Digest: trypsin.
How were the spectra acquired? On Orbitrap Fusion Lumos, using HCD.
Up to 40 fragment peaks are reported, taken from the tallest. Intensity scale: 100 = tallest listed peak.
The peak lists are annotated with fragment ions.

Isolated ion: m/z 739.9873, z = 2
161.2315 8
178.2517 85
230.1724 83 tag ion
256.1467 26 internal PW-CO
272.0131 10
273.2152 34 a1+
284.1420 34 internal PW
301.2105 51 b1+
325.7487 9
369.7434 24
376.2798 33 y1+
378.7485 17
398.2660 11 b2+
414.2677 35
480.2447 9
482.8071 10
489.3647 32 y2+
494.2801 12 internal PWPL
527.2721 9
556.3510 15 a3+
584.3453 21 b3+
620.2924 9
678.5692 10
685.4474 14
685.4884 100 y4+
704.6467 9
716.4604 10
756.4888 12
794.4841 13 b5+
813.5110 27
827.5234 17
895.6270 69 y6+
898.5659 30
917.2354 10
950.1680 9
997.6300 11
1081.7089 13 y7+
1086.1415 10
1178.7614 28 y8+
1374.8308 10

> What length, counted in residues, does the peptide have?
It has 9 residues.

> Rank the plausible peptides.
1. (tmt)-APWPLPVLK(tmt) (very strong)

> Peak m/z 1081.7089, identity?
That peak, m/z 1081.7089, is y7+: the last 7 residues (WPLPVLK), charge 1+.

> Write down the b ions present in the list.
b1, b2, b3 and b5.

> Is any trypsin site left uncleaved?
The peptide contains none.